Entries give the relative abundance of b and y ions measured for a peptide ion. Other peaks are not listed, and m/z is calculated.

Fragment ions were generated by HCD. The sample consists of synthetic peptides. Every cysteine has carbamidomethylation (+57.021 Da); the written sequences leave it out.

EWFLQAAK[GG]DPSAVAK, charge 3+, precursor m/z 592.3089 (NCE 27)
{147.113, 80}(y1)  {218.150, 170}(y2)  {286.674, 180}(y6^2)  {316.129, 130}(b2)  {317.218, 60}(y3)
{344.187, 20}(y7^2)  {388.255, 30}(y4)  {463.198, 60}(b3)  {465.256, 340}(y8^2)  {475.287, 60}(y5)
{500.775, 240}(y9^2)  {536.293, 360}(y10^2)  {572.340, 1000}(y6)  {576.282, 10}(b4)  {600.323, 270}(y11^2)
{656.865, 430}(y12^2)  {687.367, 610}(y7)  {730.399, 460}(y13^2)  {775.377, 30}(b6)  {823.438, 20}(y14^2)
{846.414, 20}(b7)  {929.505, 160}(y8)  {1000.542, 160}(y9)  {1071.579, 190}(y10)  {1199.638, 30}(y11)

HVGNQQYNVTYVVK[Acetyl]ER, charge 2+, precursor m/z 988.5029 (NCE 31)
{175.119, 130}(y1)  {237.135, 950}(b2)  {408.199, 120}(b4)  {474.267, 140}(y3)  {536.258, 160}(b5)
{573.336, 160}(y4)  {664.316, 110}(b6)  {672.404, 110}(y5)  {827.379, 90}(b7)  {835.467, 120}(y6)
{936.515, 670}(y7)  {941.422, 90}(b8)  {1035.583, 160}(y8)  {1040.491, 100}(b9)  {1149.626, 460}(y9)
{1312.690, 720}(y10)  {1440.748, 390}(y11)  {1568.807, 260}(y12)  {1682.850, 100}(y13)  {1739.871, 1000}(y14)

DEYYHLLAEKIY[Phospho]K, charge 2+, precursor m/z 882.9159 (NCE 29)
{147.113, 50}(y1)  {245.077, 280}(b2)  {390.142, 1000}(y2)  {408.140, 440}(b3)  {503.227, 350}(y3)
{571.203, 80}(b4)  {597.818, 460}(y9^2)  {631.321, 320}(y4)  {631.806, 20}(b10^2)  {679.349, 400}(y10^2)
{688.348, 130}(b11^2)  {708.262, 560}(b5)  {760.364, 180}(y5)  {760.881, 560}(y11^2)  {809.863, 500}(b12^2)
{821.346, 600}(b6)  {825.402, 410}(y12^2)  {831.401, 550}(y6)  {934.430, 400}(b7)  {944.485, 740}(y7)
{1005.468, 240}(b8)  {1057.569, 600}(y8)  {1134.510, 230}(b9)  {1194.628, 500}(y9)  {1262.605, 210}(b10)
{1357.692, 290}(y10)  {1375.689, 220}(b11)  {1520.755, 30}(y11)

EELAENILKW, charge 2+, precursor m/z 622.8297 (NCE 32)
{205.097, 350}(y1)  {259.092, 730}(b2)  {333.192, 1000}(y2)  {372.177, 120}(b3)  {443.214, 80}(b4)
{446.276, 390}(y3)  {559.360, 130}(y4)  {673.403, 290}(y5)  {686.299, 60}(b6)  {799.383, 80}(b7)
{802.446, 420}(y6)  {873.483, 640}(y7)  {986.567, 360}(y8)

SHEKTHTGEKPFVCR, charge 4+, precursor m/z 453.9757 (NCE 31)
{175.119, 105}(y1)  {225.098, 965}(b2)  {335.150, 281}(y2)  {339.673, 825}(y5^2)  {354.141, 158}(b3)
{360.675, 228}(b6^2)  {403.721, 105}(y6^2)  {410.873, 105}(y10^3)  {411.199, 140}(b7^2)  {411.539, 105}(b11^3)
{434.218, 772}(y3)  {439.709, 35}(b8^2)  {444.556, 53}(y11^3)  {460.562, 35}(b12^3)  {482.236, 53}(b4)
{487.254, 88}(y12^3)  {493.584, 35}(b13^3)  {496.753, 228}(y8^2)  {504.231, 123}(b9^2)  {530.268, 298}(y13^3)
{547.277, 614}(y9^2)  {568.278, 175}(b10^2)  {575.955, 53}(y14^3)  {581.286, 860}(y4)  {583.283, 70}(b5)
{615.806, 140}(y10^2)  {666.330, 123}(y11^2)  {678.339, 1000}(y5)  {720.342, 35}(b6)  {730.377, 18}(y12^2)
{806.434, 53}(y6)  {992.498, 35}(y8)  {1007.454, 35}(b9)

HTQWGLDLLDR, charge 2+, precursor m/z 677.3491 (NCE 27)
{175.119, 333}(y1)  {239.114, 1000}(b2)  {367.172, 167}(b3)  {516.314, 333}(y4)  {553.252, 167}(b4)
{631.341, 167}(y5)  {801.446, 417}(y7)  {838.384, 167}(b7)  {987.526, 667}(y8)  {1115.584, 833}(y9)
{1179.579, 83}(b10)  {1216.632, 500}(y10)

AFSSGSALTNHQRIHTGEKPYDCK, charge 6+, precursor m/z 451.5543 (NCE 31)
{147.113, 240}(y1)  {219.113, 140}(b2)  {306.145, 40}(b3)  {307.143, 1000}(y2)  {341.647, 280}(y5^2)
{393.177, 40}(b4)  {422.170, 110}(y3)  {544.603, 50}(y13^3)  {549.250, 80}(y9^2)  {570.289, 70}(b16^3)
{585.234, 130}(y4)  {589.296, 40}(b17^3)  {590.290, 120}(y14^3)  {628.304, 200}(y15^3)  {661.987, 260}(y16^3)
{682.286, 440}(y5)  {699.681, 100}(y17^3)  {723.360, 110}(y18^3)  {752.372, 90}(y12^2)  {771.378, 50}(y20^3)
{804.406, 40}(b15^2)  {816.402, 80}(y13^2)  {939.424, 40}(y7)  {1097.493, 40}(y9)

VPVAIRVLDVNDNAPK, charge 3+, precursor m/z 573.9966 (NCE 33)
{147.113, 50}(y1)  {197.128, 300}(b2)  {244.166, 540}(y2)  {296.197, 20}(b3)  {315.203, 60}(y3)
{318.713, 20}(b6^2)  {367.234, 10}(b4)  {429.246, 130}(y4)  {482.303, 20}(b9^2)  {544.273, 20}(y5)
{620.836, 30}(y11^2)  {636.419, 10}(b6)  {658.315, 60}(y6)  {677.378, 100}(y12^2)  {712.896, 1000}(y13^2)
{757.384, 80}(y7)  {762.431, 710}(y14^2)  {810.957, 350}(y15^2)  {872.411, 40}(y8)  {963.599, 30}(b9)
{985.495, 10}(y9)

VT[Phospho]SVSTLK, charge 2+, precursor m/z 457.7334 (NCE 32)
{147.113, 340}(y1)  {260.197, 260}(y2)  {274.176, 20}(y5^2)  {281.090, 110}(b2)  {361.245, 270}(y3)
{448.277, 840}(y4)  {547.345, 460}(y5)  {634.377, 1000}(y6)  {815.391, 50}(y7)

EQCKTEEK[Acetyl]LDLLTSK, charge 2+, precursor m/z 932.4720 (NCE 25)
{147.113, 80}(y1)  {234.145, 330}(y2)  {258.108, 80}(b2)  {335.193, 540}(y3)  {418.139, 90}(b3)
{448.277, 150}(y4)  {561.361, 630}(y5)  {647.282, 100}(b5)  {652.295, 120}(b10^2)  {676.388, 160}(y6)
{708.837, 120}(b11^2)  {776.324, 90}(b6)  {789.472, 150}(y7)  {803.921, 1000}(y13^2)  {867.951, 280}(y14^2)
{959.577, 330}(y8)  {1088.620, 290}(y9)  {1217.662, 360}(y10)  {1303.583, 160}(b10)  {1318.710, 710}(y11)
{1416.667, 110}(b11)  {1529.752, 140}(b12)

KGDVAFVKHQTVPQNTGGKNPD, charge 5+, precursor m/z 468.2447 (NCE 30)
{134.045, 50}(y1)  {186.124, 150}(b2)  {231.098, 850}(y2)  {236.132, 30}(b5^2)  {265.632, 30}(y5^2)
{294.143, 60}(y6^2)  {301.151, 150}(b3)  {328.187, 40}(b9^3)  {344.667, 70}(y7^2)  {345.140, 250}(y3)
{370.873, 30}(b10^3)  {400.219, 500}(b4)  {404.556, 210}(b11^3)  {437.579, 290}(b12^3)  {469.930, 140}(b13^3)
{471.256, 360}(b5)  {473.235, 110}(y4)  {491.777, 90}(b9^2)  {512.616, 160}(b14^3)  {514.244, 40}(y10^2)
{530.257, 320}(y5)  {550.630, 40}(b15^3)  {555.806, 80}(b10^2)  {587.278, 910}(y6)  {606.330, 330}(b11^2)
{614.302, 50}(y12^2)  {618.325, 240}(b6)  {655.864, 1000}(b12^2)  {688.326, 110}(y7)  {704.391, 110}(b13^2)
{717.393, 100}(b7)  {768.420, 130}(b14^2)  {845.488, 40}(b8)

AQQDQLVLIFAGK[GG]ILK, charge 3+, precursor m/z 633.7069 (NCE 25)
{147.113, 120}(y1)  {187.144, 10}(y3^2)  {200.103, 420}(b2)  {260.197, 60}(y2)  {328.162, 60}(b3)
{372.242, 30}(y6^2)  {373.281, 40}(y3)  {443.188, 20}(b4)  {445.777, 250}(y7^2)  {502.319, 150}(y8^2)
{558.861, 120}(y9^2)  {571.247, 60}(b5)  {608.395, 30}(y10^2)  {615.419, 50}(y4)  {664.937, 20}(y11^2)
{672.440, 520}(y5)  {684.331, 220}(b6)  {728.966, 30}(y12^2)  {743.477, 530}(y6)  {783.400, 370}(b7)
{786.480, 150}(y13^2)  {820.462, 20}(b14^2)  {850.509, 680}(y14^2)  {890.546, 1000}(y7)  {896.484, 470}(b8)
{1003.630, 360}(y8)  {1009.568, 170}(b9)  {1116.714, 260}(y9)  {1156.636, 20}(b10)  {1215.782, 60}(y10)
{1328.866, 10}(y11)

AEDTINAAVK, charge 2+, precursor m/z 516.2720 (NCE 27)
{147.113, 100}(y1)  {201.087, 440}(b2)  {246.181, 60}(y2)  {316.114, 110}(b3)  {317.218, 40}(y3)
{358.719, 10}(y7^2)  {388.255, 40}(y4)  {416.232, 10}(y8^2)  {417.162, 70}(b4)  {480.753, 60}(y9^2)
{502.298, 210}(y5)  {615.382, 190}(y6)  {716.430, 220}(y7)  {831.457, 1000}(y8)  {960.500, 50}(y9)